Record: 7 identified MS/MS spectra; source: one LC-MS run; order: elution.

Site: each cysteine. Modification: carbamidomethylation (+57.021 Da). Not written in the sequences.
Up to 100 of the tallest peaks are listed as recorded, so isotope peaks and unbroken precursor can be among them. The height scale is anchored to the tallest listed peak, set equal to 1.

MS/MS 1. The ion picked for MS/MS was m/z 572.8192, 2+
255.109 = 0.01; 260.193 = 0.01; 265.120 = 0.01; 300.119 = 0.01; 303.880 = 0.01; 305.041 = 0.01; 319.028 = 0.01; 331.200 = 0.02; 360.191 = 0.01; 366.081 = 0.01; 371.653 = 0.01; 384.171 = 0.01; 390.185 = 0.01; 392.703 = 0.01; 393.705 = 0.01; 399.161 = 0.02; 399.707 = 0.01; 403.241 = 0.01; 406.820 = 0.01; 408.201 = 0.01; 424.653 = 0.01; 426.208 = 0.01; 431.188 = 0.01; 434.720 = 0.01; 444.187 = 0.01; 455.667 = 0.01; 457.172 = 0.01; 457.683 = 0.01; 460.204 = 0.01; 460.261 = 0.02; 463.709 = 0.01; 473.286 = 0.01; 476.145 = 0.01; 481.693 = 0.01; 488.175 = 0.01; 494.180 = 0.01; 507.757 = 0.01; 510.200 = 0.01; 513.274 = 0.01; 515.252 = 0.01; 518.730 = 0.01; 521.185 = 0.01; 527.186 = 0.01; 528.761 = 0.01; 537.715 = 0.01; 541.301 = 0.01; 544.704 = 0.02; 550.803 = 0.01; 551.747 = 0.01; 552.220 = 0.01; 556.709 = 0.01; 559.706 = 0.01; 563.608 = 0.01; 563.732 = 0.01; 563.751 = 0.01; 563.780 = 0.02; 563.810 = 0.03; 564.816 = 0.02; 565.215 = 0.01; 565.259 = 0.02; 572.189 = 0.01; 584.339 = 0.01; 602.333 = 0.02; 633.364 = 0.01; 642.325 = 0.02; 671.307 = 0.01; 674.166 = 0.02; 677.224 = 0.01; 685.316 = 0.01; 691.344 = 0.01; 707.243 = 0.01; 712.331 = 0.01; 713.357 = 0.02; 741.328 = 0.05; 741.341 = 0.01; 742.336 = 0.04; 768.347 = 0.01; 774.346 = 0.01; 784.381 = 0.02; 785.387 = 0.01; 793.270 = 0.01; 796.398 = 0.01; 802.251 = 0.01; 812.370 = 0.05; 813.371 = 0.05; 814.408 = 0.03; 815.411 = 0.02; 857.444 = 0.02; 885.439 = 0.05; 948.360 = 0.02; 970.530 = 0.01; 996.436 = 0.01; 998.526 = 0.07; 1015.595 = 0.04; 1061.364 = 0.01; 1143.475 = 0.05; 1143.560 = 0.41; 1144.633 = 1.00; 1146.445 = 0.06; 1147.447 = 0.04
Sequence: ERNIEATALK
Est. probability: 90%
Bonds covered: 7 of 9 | Taxon: Caulobacter vibrioides | Observed mass: 1143.624 Da
Fragment ions: 260.193 (y2), 513.274 (b4), 563.810 (precursor-H2O^2), 642.325 (b5), 713.357 (b6), 796.398 (b7-H2O), 814.408 (b7), 815.411 (b7+i), 857.444 (a8), 885.439 (b8), 970.530 (a9), 998.526 (b9), 1015.595 (y9), 1144.633 (precursor)

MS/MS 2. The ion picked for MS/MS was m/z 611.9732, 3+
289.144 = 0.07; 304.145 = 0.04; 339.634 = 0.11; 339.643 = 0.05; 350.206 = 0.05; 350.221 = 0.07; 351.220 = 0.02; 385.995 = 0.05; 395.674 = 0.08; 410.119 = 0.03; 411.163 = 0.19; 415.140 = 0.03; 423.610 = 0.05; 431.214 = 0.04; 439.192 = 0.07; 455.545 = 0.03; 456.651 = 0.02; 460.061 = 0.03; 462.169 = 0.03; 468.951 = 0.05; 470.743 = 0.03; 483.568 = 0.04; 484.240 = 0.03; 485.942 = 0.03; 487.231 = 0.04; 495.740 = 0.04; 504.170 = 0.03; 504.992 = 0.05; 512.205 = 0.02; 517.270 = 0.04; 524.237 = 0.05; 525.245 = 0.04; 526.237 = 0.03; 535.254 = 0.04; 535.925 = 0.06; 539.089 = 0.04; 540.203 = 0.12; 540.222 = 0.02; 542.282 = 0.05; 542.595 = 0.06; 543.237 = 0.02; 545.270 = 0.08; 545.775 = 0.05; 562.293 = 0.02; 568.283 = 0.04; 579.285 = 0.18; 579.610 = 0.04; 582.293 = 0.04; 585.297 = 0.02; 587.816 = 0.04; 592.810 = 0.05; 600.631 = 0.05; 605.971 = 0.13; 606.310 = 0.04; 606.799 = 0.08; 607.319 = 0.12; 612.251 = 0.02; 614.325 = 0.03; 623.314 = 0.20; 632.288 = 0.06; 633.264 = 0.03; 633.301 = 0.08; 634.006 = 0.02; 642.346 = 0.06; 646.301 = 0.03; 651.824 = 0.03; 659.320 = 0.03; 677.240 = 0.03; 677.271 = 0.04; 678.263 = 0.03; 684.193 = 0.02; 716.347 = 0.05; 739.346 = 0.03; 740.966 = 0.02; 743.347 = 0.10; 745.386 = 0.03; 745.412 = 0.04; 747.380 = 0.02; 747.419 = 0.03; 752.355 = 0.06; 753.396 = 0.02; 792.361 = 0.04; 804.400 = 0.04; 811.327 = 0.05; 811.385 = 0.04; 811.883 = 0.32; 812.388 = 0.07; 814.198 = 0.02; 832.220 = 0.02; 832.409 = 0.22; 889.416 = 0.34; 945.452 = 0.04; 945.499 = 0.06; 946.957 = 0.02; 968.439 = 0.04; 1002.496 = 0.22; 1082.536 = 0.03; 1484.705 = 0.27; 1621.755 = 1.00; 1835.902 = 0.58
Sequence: VIHGTDEHISLDNVER
Est. probability: 99%
Bonds covered: 10 of 15 | Taxon: Caulobacter vibrioides | Observed mass: 1832.898 Da
Fragment ions: 350.221 (b3), 411.163 (int HGTD), 517.270 (y4), 545.270 (b10^2), 545.775 (b10^2+i), 592.810 (b11-H2O^2), 605.971 (precursor-H2O^3), 606.310 (precursor-H2O^3+i), 623.314 (b6), 632.288 (y5), 659.320 (b12^2), 716.347 (b13^2), 745.386 (y6), 752.355 (b7), 811.385 (y14^2), 832.409 (y7), 889.416 (b8), 945.499 (y8), 1002.496 (b9), 1082.536 (y9), 1484.705 (y13), 1621.755 (y14)

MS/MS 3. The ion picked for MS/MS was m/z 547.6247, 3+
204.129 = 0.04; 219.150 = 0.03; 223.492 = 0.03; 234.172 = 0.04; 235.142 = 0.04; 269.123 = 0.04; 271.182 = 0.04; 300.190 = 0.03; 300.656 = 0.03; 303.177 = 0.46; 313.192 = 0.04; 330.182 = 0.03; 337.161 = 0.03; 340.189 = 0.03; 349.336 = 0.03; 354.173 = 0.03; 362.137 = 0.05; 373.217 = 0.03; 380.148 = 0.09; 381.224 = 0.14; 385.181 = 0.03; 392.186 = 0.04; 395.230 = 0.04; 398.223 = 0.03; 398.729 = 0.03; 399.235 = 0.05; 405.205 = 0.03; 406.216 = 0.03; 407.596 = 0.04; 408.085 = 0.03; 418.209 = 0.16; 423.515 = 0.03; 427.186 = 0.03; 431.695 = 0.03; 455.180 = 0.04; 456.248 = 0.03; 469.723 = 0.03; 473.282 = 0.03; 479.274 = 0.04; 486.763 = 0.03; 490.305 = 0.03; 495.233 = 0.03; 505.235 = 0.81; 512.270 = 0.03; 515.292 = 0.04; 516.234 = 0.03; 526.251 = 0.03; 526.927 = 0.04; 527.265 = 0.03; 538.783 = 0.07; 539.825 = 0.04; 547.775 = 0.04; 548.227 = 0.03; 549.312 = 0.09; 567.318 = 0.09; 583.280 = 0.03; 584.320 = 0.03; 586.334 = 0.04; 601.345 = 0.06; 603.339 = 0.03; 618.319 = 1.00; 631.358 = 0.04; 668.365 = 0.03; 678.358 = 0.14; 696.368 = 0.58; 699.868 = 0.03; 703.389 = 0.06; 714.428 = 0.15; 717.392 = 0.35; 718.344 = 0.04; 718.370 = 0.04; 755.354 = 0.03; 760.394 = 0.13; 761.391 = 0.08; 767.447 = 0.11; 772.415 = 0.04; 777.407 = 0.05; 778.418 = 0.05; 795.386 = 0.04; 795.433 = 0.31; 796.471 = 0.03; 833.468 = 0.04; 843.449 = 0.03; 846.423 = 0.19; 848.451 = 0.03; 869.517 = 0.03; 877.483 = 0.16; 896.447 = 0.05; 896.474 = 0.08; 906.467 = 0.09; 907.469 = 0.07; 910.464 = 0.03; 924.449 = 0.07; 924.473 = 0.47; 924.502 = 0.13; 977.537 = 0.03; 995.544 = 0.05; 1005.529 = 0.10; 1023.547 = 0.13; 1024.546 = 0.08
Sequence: ELRPAEVEVISDQR
Est. probability: 99%
Bonds covered: 10 of 13 | Taxon: Caulobacter vibrioides | Observed mass: 1639.852 Da
Fragment ions: 300.190 (int VIS), 300.656 (y5-H2O^2), 303.177 (y2), 381.224 (b3-H2O), 398.223 (b7^2), 399.235 (b3), 418.209 (y3), 505.235 (y4), 512.270 (b9^2), 526.251 (int PAEVE), 549.312 (b5-H2O), 567.318 (b5), 618.319 (y5), 678.358 (b6-H2O), 696.368 (b6), 699.868 (y12^2), 717.392 (y6), 795.433 (b7), 846.423 (y7), 906.467 (b8-H2O), 907.469 (b8-H2O+i), 924.473 (b8), 995.544 (a9), 1005.529 (b9-H2O), 1023.547 (b9), 1024.546 (b9+i)
Another precursor seems to contribute: DTYLQINAR, 2+, precursor 547.28. Ions: 380.148 (b3), 473.282 (y4), 601.345 (y5), 714.428 (y6), 877.483 (y7)

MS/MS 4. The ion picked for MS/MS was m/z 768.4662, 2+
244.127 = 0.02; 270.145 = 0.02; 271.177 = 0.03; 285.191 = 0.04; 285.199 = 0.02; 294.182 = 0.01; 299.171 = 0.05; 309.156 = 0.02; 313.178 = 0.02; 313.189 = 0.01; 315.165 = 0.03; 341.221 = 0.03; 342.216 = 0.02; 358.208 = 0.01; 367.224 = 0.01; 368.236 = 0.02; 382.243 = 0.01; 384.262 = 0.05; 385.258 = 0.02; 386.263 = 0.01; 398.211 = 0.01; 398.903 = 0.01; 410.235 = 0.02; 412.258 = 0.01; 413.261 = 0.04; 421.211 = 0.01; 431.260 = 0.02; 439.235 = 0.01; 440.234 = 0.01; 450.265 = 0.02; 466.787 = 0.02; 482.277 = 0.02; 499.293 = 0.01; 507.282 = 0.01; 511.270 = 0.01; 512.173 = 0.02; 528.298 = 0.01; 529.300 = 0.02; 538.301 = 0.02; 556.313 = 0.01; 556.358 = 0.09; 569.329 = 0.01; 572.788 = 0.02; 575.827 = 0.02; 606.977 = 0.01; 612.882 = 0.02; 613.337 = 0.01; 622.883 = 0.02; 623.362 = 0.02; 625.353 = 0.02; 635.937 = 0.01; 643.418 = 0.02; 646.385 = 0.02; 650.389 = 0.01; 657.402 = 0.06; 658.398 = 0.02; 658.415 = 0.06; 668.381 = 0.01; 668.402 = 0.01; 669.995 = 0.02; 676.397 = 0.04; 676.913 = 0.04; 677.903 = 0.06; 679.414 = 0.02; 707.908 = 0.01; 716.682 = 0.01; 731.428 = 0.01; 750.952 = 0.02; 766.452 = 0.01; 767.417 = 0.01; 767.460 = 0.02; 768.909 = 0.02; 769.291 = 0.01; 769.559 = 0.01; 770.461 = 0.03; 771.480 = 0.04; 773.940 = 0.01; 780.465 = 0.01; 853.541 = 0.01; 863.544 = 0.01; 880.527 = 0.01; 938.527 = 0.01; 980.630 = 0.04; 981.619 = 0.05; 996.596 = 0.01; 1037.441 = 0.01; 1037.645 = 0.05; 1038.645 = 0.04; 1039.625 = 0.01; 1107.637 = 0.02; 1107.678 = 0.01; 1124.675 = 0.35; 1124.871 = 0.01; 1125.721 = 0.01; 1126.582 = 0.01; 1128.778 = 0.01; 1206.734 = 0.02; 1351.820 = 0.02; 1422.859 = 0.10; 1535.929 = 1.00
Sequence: LAAGVSGPILTGRPVK
Est. probability: 99%
Bonds covered: 9 of 15 | Taxon: Caulobacter vibrioides | Observed mass: 1534.918 Da
Fragment ions: 285.191 (a4), 299.171 (int AAGV), 313.189 (b4), 384.262 (a5), 412.258 (b5), 499.293 (b6), 538.301 (b7-H2O), 556.313 (b7), 556.358 (y5), 657.402 (y6), 676.397 (y14^2), 766.452 (b9), 980.630 (y9), 1037.645 (y10), 1038.645 (y10+i), 1107.637 (y11-NH3), 1124.675 (y11), 1206.734 (y12-NH3), 1351.820 (y14), 1422.859 (y15), 1535.929 (precursor)

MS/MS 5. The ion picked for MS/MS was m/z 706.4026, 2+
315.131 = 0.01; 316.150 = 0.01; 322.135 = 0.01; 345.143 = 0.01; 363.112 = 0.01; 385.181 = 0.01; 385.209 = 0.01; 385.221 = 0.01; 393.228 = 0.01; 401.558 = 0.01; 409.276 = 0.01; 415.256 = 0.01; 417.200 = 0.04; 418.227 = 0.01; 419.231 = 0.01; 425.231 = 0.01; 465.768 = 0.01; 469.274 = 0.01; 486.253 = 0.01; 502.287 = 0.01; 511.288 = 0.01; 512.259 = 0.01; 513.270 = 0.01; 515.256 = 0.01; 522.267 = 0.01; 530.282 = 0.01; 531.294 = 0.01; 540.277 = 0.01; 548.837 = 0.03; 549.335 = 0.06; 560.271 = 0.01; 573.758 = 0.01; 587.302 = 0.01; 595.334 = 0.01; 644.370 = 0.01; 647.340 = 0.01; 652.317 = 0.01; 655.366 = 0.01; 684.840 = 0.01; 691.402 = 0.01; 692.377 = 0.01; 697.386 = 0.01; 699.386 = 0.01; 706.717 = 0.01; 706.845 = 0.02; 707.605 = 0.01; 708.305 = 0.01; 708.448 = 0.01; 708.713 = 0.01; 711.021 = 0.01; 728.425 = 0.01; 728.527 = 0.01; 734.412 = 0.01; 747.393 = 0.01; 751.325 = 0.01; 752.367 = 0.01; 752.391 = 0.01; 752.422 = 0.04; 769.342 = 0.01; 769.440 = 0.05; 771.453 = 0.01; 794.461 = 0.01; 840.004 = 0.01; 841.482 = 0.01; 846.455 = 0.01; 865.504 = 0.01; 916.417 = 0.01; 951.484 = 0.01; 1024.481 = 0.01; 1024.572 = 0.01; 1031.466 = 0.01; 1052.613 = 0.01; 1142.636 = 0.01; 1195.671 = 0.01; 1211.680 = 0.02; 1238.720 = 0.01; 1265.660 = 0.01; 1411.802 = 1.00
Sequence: SIDTLIPVGRGQR
Est. probability: 90%
Bonds covered: 6 of 12 | Taxon: Caulobacter vibrioides | Observed mass: 1410.791 Da
Fragment ions: 316.150 (b3), 385.221 (y7^2), 417.200 (b4), 502.287 (a5), 530.282 (b5), 548.837 (y10^2), 655.366 (y6-NH3), 697.386 (precursor-H2O^2), 752.422 (y7-NH3), 769.440 (y7), 865.504 (y8-NH3), 1052.613 (b10), 1211.680 (y11), 1411.802 (precursor)

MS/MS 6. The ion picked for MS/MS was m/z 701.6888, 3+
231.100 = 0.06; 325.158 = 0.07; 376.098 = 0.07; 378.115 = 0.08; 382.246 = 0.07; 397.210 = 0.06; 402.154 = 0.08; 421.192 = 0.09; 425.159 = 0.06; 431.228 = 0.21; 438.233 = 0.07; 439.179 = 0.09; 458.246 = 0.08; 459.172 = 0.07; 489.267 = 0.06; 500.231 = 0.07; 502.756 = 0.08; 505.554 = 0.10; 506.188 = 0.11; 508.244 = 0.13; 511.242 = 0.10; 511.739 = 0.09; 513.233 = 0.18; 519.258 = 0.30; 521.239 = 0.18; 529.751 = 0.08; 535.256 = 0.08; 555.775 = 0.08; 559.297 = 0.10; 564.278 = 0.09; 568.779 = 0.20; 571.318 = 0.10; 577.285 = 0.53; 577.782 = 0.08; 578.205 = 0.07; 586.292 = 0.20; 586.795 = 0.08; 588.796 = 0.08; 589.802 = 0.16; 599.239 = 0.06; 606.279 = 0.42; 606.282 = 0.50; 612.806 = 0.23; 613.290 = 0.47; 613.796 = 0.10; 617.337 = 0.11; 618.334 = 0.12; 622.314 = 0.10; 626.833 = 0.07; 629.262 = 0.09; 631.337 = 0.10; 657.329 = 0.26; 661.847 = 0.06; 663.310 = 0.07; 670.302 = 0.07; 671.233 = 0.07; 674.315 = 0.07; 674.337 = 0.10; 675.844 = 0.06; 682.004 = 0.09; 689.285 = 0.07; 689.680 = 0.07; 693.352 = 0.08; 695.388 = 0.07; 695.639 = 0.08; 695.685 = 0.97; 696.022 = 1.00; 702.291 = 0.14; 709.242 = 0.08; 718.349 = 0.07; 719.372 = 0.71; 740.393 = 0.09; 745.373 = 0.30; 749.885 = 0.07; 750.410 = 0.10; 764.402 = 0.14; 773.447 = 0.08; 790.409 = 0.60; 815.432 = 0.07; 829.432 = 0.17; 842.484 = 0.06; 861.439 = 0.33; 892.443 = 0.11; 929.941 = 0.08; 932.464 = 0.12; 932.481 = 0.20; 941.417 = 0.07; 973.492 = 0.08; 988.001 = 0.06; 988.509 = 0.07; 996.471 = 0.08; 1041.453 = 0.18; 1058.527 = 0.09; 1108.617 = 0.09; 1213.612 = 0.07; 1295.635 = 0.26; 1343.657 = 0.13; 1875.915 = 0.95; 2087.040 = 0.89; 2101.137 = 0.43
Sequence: QVDMTRPETLAAAISDQTR
Est. probability: 99%
Bonds covered: 10 of 18 | Taxon: Caulobacter vibrioides | Observed mass: 2102.045 Da
Fragment ions: 231.100 (int ET), 325.158 (b3-H2O), 431.228 (y8^2), 519.258 (y4), 521.239 (b9-NH3^2), 529.751 (b9^2), 577.285 (b10-H2O^2), 577.782 (b10-H2O^2+i), 586.292 (b10^2), 586.795 (b10^2+i), 606.282 (y5), 612.806 (b11-H2O^2), 613.290 (b11-NH3^2), 613.796 (b11-NH3^2+i), 657.329 (b12^2), 695.685 (precursor-H2O^3), 696.022 (precursor-H2O^3+i), 719.372 (y6), 740.393 (b14-H2O^2), 790.409 (y7), 815.432 (y15^2), 861.439 (y8), 929.941 (y17-NH3^2), 932.481 (y9), 988.001 (y18^2), 988.509 (y18^2+i), 1041.453 (b9-NH3), 1295.635 (b12-H2O), 1875.915 (y17)

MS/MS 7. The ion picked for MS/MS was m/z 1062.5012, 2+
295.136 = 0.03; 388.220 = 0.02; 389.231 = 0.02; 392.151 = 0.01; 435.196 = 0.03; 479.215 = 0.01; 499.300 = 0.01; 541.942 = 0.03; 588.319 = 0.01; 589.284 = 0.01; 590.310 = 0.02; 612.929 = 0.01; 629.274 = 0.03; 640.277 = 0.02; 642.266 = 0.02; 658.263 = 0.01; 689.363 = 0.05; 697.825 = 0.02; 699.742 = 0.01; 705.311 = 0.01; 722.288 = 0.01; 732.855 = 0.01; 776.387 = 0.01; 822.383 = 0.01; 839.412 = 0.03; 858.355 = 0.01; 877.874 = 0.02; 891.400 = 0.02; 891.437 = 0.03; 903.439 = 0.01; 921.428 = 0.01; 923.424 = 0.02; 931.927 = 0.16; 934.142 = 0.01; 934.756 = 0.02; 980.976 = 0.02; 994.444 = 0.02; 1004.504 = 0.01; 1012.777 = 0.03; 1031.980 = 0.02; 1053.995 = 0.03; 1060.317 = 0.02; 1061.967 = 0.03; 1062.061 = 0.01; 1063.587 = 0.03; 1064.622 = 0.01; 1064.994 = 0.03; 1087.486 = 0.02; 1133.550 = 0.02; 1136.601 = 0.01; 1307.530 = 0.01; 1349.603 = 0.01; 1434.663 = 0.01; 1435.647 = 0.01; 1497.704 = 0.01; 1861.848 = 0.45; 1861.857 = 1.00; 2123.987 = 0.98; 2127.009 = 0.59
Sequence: YVPGGTDMVAELDSTAENVR
Est. probability: 90%
Bonds covered: 9 of 19 | Taxon: Caulobacter vibrioides | Observed mass: 2122.988 Da
Fragment ions: 588.319 (y5), 689.363 (y6), 776.387 (y7), 891.400 (y8), 980.976 (y19^2), 1004.504 (y9), 1053.995 (precursor-NH3^2), 1133.550 (y10), 1434.663 (y13), 1435.647 (b14), 1861.857 (y18), 2123.987 (precursor)

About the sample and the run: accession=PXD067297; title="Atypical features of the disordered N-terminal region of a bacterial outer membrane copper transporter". The sample comes from Caulobacter vibrioides NA1000. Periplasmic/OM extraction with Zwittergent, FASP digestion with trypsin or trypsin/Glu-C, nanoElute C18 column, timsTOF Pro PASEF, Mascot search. Conditions of this sample: strain: NA1000; medium: PYE. Enzymatic digestion was performed using trypsin. Data were collected on timsTOF Pro.